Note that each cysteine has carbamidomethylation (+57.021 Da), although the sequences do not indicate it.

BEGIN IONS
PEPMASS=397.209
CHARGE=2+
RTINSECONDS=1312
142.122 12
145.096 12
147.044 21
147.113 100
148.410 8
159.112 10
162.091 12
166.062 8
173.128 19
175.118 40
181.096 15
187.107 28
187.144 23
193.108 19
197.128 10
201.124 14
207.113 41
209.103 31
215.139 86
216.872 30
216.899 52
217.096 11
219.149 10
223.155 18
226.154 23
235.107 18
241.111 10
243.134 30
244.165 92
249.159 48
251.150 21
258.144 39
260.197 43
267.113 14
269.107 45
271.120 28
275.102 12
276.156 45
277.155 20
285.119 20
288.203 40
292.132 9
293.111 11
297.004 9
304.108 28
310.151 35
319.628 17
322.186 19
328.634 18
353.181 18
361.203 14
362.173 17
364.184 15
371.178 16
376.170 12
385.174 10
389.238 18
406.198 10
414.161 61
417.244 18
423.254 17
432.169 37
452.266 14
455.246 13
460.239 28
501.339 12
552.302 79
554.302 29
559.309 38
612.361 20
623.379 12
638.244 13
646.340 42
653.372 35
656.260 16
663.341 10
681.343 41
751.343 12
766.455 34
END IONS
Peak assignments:
- 147.113: y1+
- 244.165: y2+
- 460.239: y4+
- 559.309: y5+
- 646.340: y6+
- 235.107: b2+
- 226.154: y2-H2O+
- 217.096: b2-H2O+
- 207.113: a2+
Proposed peptide: FSVSEPK
Reliability: highly likely, 95%
Elemental formula: C36H56N8O12
Share of listed intensity explained: 19%
Backbone bonds with an ion: 5 of 6
Protein: FRAS1-related extracellular matrix protein 2 (FREM2, F1MFH3)
Residues: 2258-2264
Taxon: Bos taurus
Precursor neutral mass: 792.403 Da
Order not fixed by the main ion series: S4-E5
Apparently also in the isolation window: ITAHLVHELR (3+), giving y1+ 175.118, b2+ 215.139, y2+ 288.203, y3+ 417.244, y4+ 554.302, y5+ 653.372, y6+ 766.455

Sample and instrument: Sampled organism(s): Bos taurus. The sample: material: anterior pituitary; time: 21 weeks of age. The protease here was trypsin. Acquisition: HCD on Q Exactive HF.